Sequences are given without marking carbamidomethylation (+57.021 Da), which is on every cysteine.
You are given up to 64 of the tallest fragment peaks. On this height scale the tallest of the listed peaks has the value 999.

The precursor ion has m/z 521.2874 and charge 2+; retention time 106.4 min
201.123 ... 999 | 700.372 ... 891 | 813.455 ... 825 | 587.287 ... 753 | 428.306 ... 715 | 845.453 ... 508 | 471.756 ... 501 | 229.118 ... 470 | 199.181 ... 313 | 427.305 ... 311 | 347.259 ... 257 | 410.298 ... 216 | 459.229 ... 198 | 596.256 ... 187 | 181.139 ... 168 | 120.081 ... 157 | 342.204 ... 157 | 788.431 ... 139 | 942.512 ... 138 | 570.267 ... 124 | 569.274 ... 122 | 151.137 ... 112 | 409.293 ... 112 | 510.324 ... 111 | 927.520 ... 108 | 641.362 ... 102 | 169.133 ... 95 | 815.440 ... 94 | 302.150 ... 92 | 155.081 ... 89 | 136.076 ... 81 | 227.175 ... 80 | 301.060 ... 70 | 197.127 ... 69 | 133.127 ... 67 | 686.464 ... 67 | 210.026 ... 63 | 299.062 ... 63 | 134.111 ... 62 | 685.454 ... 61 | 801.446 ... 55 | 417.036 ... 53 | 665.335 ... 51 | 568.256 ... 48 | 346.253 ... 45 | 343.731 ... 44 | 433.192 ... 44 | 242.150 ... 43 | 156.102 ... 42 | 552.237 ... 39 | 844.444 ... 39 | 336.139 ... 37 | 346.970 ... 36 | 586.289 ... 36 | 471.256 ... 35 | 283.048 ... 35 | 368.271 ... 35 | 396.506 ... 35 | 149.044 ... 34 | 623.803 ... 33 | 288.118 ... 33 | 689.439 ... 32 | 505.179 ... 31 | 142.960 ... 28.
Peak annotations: {"181.139": "y1 +R[Label:13C(6)]", "459.229": "y3 +YD", "587.287": "y4 +Q", "700.372": "y5 +I", "813.455": "y6 +L", "229.118": "b2 +DI", "342.204": "b3 +L", "569.274": "y4-H2O", "570.267": "y4-NH3", "201.123": "a2", "199.181": "internal IL-CO", "227.175": "internal IL", "242.150": "internal IQ", "136.076": "Y immonium"}
ID: DILIQYDR[Label:13C(6)], probability 0.99
Elemental formula: C40[13C]6H74N12O15; Precursor mass error: +0.4 ppm; Intensity explained: 49%; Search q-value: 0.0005; Taxon: Homo sapiens; Precursor neutral mass: 1040.560 Da; Stretches of unproven order: D1-I2, Y6-D7

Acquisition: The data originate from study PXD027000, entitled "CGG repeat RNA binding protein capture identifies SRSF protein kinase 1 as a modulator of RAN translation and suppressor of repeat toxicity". Sample species: Homo sapiens. Conditions of this sample: strain: HEK293T; material: cells; extract: FLAG pull-down of PP7-tagged RNA. Proteolysis was carried out with trypsin. The spectra come from Orbitrap Fusion, and fragmentation was by HCD.